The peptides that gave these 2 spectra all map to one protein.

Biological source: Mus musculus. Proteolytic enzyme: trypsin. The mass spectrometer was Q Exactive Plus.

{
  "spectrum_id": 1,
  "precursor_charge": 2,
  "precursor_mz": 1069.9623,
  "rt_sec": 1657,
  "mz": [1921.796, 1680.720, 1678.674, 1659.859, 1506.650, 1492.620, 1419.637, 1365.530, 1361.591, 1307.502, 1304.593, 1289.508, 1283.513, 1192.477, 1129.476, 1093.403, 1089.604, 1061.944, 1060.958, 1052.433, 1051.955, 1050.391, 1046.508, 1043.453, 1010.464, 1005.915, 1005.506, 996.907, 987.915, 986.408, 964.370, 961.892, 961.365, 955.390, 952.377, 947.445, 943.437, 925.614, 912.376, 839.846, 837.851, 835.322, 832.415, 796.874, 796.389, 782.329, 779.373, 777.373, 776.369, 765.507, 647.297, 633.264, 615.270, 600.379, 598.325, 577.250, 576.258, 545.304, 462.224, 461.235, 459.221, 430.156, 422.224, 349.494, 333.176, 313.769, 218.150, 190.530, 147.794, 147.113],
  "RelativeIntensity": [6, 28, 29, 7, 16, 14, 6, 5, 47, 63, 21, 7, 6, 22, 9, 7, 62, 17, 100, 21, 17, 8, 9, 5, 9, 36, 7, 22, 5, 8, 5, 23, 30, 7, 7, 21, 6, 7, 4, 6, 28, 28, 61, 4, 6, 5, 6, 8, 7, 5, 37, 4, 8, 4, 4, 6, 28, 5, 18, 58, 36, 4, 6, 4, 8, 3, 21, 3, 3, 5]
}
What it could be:
1) KGTGDC(+71.04)SDEEVDGKADGADAK | 90%
Annotation: 147.11 (y1), 218.15 (y2), 333.18 (y3), 459.22 (b5), 461.24 (y5), 576.26 (y6), 633.26 (b6), 647.30 (y7), 782.33 (b15++), 832.42 (y9), 835.32 (b8), 839.85 (b16++), 947.45 (y10), 952.38 (b19-H2O++), 964.37 (b9), 987.92 (b20-H2O++), 996.91 (b20++), 1005.92 (y20++), 1046.51 (y11), 1060.96 (precursor-H2O++), 1093.40 (b10), 1192.48 (b11), 1289.51 (b12-H2O), 1304.59 (y13), 1307.50 (b12), 1419.64 (y14), 1492.62 (b14), 1506.65 (y15), 1678.67 (b16), 1680.72 (y16), 1921.80 (b19)

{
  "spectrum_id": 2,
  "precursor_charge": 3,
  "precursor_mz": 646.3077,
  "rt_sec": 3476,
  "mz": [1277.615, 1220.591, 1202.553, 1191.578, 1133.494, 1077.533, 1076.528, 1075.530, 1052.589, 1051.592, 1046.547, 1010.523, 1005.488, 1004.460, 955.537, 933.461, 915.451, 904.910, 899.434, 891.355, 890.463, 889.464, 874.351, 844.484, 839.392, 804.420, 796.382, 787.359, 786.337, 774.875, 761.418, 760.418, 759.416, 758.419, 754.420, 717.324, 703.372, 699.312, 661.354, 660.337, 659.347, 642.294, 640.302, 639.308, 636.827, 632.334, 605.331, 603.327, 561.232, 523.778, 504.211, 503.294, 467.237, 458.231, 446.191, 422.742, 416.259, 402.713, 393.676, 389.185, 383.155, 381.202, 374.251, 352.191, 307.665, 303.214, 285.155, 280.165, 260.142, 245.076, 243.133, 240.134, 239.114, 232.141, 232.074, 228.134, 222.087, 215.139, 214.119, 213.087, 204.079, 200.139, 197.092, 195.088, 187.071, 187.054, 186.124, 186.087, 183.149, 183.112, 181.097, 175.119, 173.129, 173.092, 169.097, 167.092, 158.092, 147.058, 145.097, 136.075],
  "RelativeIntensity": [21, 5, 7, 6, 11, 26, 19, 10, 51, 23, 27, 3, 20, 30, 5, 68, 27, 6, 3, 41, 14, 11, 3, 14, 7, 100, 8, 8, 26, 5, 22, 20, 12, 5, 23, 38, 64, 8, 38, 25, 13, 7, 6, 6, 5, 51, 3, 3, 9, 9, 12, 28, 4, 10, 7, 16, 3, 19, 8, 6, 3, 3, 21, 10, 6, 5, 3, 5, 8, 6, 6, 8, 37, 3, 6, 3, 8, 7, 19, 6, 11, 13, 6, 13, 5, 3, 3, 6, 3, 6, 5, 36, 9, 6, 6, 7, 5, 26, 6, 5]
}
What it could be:
1) KMEDGVGC(+71.04)LETAEEAKR | 90%
Annotation: 145.10 (TA-CO internal), 158.09 (y1-NH3), 173.09 (TA internal), 175.12 (y1), 200.14 (AK internal), 204.08 (GC(+71.04)-CO internal), 214.12 (GVG internal), 215.14 (LE-CO internal), 232.07 (GC(+71.04) internal), 243.13 (LE internal), 245.08 (ED internal), 260.14 (b2), 303.21 (y2), 307.67 (y5-H2O++), 352.19 (y6++), 374.25 (y3), 389.19 (b3), 402.71 (y7++), 446.19 (b8++), 458.23 (y8-H2O++), 467.24 (y8++), 503.29 (y4), 504.21 (b4), 523.78 (y9++), 561.23 (b5), 632.33 (y5), 639.31 (y11++), 640.30 (precursor-H2O+++), 642.29 (b6-H2O), 699.31 (b7-H2O), 703.37 (y6), 717.32 (b7), 774.88 (y14++), 804.42 (y7), 839.39 (y15++), 874.35 (b8-NH3), 904.91 (y16++), 915.45 (y8-H2O), 933.46 (y8), 1004.46 (b9), 1046.55 (y9), 1133.49 (b10), 1220.59 (y10), 1277.62 (y11)

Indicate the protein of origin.
Myosin-9 (Myh9, Q8VDD5).